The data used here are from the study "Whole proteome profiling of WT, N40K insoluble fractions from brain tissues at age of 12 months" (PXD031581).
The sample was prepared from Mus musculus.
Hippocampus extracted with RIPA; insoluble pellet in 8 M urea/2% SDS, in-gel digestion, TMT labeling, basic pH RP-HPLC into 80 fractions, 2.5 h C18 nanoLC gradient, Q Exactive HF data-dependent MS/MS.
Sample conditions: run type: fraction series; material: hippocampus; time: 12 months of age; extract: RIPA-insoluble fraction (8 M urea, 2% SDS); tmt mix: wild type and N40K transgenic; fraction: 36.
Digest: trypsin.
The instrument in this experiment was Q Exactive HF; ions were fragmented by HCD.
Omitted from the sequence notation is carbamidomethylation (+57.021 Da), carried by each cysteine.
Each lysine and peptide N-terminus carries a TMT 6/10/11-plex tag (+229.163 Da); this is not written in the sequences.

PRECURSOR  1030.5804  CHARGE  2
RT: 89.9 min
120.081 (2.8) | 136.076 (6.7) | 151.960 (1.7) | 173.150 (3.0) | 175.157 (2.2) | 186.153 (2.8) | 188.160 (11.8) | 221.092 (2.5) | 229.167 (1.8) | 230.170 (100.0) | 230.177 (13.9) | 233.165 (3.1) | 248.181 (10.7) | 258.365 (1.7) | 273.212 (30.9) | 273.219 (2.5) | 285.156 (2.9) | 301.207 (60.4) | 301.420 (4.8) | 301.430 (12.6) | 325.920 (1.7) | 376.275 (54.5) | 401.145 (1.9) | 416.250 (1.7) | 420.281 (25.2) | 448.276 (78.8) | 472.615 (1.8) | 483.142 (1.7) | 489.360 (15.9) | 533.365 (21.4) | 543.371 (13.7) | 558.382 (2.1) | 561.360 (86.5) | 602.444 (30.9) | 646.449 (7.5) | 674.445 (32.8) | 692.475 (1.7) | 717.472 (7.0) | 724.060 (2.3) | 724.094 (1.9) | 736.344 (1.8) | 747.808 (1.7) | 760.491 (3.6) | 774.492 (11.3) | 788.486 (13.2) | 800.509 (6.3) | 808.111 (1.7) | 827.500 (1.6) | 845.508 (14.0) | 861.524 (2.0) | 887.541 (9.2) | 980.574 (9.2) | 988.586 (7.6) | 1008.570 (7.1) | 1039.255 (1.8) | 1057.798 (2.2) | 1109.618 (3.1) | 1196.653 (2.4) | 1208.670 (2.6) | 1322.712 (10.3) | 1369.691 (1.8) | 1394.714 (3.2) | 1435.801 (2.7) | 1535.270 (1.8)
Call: AFLINGYTSM[Oxidation]DLLK (prob. 0.99)
Formula: C89[13C]8H156N18[15N]2O26S | Monoisotopic mass: 2059.1429 Da | Matched intensity: 84% | Backbone bonds with an ion: 13 of 13 | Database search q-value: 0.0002 | Taxon: Mus musculus | Neutral mass: 2059.146 Da | Order taken from the database: none
Assignments: 376.275 (y1 +K) | 489.360 (y2 +L) | 602.444 (y3 +L) | 717.472 (y4 +D) | 301.207 (b1 +A) | 448.276 (b2 +F) | 561.360 (b3 +L) | 674.445 (b4 +I) | 788.486 (b5 +N) | 845.508 (b6 +G) | 1008.570 (b7 +Y) | 1109.618 (b8 +T) | 1196.653 (b9 +S) | 800.509 (y5-CH4SO) | 887.541 (y6-CH4SO) | 988.586 (y7-CH4SO) | 1208.670 (y9-CH4SO) | 1322.712 (y10-CH4SO) | 1369.691 (y10-NH3) | 1435.801 (y11-CH4SO) | 827.500 (b6-H2O) | 1394.714 (b11-CH4SO) | 273.212 (a1) | 420.281 (a2) | 533.365 (a3) | 646.449 (a4) | 760.491 (a5) | 980.574 (a7) | 221.092 (int. GY) | 285.156 (int. ING) | 120.081 (imm(F)) | 136.076 (imm(Y)) | 230.170 (whole tag)